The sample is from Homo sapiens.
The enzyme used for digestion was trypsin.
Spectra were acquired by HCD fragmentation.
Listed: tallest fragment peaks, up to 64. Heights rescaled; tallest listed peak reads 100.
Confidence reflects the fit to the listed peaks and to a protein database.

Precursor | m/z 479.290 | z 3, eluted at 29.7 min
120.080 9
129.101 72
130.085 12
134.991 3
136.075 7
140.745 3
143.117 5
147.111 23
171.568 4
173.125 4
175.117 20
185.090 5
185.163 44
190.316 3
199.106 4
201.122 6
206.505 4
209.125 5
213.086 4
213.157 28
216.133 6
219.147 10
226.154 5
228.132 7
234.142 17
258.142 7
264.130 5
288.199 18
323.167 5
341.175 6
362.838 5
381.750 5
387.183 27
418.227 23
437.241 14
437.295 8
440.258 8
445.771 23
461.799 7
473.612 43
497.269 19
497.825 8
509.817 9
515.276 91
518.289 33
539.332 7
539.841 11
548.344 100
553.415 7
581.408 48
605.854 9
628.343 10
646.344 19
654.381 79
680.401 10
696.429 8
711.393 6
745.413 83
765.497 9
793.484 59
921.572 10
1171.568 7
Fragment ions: {"y10(2+)": 548.344, "y5": 515.276, "y12(2+)": 654.381, "y1-H2O": 129.101, "int(VI-CO)": 185.163, "parent-NH3(3+)": 473.612, "int(VI)": 213.157, "y1": 147.111, "y4": 418.227, "y5-H2O": 497.269, "y2": 234.142, "b4-NH3": 437.241, "y1-NH3": 130.085, "int(PDLRVV)": 680.401, "b8": 921.572, "b9(2+)": 509.817, "y11(2+)": 605.854, "y10-H2O(2+)": 539.332, "y5(2+)": 258.142, "y2-H2O": 216.133, "b3": 341.175, "b2": 226.154, "b3-H2O": 323.167, "int(PS)": 185.090, "b2-NH3": 209.125, "int(PD)": 213.086}
Putative IDs:
- KPDLRVVIPPSSK (99%)
PTMs: none; Calculated mass: 1434.8558 Da; Share of listed intensity explained: 57%; Species: Homo sapiens; Neutral mass: 1434.848 Da; Residues the ladder does not order: L4-I8, P10-S11